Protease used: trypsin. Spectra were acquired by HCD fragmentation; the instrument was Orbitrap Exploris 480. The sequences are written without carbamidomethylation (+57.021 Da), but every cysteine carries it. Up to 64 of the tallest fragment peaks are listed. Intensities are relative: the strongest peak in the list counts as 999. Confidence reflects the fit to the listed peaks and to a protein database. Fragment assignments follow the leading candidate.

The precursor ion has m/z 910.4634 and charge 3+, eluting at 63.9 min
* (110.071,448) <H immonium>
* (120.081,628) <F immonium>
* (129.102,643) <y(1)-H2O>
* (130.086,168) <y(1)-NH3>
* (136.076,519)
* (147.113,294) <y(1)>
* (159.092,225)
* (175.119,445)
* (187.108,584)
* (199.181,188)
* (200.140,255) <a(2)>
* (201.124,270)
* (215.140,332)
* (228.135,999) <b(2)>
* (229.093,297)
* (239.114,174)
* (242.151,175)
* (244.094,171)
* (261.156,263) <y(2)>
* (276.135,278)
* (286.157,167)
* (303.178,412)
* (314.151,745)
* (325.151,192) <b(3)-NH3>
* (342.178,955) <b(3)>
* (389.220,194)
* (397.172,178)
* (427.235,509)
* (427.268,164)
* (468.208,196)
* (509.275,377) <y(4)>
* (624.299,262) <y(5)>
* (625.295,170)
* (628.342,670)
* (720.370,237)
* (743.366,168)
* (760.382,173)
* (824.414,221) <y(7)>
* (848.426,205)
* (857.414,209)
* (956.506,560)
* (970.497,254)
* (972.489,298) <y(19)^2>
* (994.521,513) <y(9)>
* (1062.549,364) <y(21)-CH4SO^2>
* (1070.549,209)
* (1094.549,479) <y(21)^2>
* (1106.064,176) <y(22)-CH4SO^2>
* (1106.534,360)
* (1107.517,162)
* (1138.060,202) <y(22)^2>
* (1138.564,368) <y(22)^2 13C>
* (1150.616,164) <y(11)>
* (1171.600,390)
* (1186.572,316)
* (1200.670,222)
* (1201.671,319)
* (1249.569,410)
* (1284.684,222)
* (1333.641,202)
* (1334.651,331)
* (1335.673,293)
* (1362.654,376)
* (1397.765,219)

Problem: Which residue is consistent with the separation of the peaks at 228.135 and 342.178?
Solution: The interval measures 114.043 and matches asparagine (N), residue mass 114.043.

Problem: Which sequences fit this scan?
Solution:
- INNLSPFGPAVM(ox)HGQGVGITVDTFNK: near certain

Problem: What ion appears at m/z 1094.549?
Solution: The ion at m/z 1094.549 is y(21)^2, corresponding to the last 21 residues (PFGPAVMHGQGVGITVDTFNK), charge 2+.